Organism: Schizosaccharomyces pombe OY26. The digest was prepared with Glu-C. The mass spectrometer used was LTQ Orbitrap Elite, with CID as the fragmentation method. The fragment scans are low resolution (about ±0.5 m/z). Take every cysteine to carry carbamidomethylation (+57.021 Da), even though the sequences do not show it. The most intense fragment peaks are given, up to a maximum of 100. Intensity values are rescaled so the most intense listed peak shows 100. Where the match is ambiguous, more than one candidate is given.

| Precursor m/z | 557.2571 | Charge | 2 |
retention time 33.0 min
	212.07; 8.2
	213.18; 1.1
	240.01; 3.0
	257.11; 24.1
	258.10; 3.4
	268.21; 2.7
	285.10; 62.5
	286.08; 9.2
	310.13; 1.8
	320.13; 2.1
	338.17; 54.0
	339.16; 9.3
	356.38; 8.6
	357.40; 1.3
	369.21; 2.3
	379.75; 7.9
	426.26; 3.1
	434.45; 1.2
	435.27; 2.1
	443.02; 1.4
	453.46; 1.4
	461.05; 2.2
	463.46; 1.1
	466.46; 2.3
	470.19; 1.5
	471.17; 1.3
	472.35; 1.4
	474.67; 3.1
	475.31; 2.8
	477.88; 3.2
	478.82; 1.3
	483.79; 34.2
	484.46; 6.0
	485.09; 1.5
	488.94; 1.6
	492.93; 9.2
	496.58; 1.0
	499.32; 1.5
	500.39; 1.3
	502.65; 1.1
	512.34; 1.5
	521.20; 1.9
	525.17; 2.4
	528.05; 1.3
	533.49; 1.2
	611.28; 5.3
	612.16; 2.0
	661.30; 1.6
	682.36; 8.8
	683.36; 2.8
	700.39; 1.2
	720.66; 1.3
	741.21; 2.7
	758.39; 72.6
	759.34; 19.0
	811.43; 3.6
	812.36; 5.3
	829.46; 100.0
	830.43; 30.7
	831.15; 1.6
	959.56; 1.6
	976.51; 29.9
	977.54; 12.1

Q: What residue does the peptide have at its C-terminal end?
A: Glutamate (E)

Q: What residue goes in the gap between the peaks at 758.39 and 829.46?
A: The separation is 71.07, consistent with alanine (A) at residue mass 71.04.

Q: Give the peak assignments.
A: [(758.39, "y6"), (379.75, "y6(2+)"), (829.46, "y7 +A"), (976.51, "y8 +F"), (285.10, "b2 +HF"), (356.38, "b3 +A"), (369.21, "b6(2+) +PQR"), (426.26, "b7(2+) +N"), (483.79, "b8(2+) +D"), (811.43, "y7-H2O"), (812.36, "y7-NH3"), (338.17, "b3-H2O"), (435.27, "b4-H2O"), (257.11, "a2"), (357.40, "b3 iso1"), (759.34, "y6 iso1"), (830.43, "y7 iso1"), (977.54, "y8 iso1")]

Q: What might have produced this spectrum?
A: HFAPQRNDE
Match probability: 0.99
Not ruled out: none close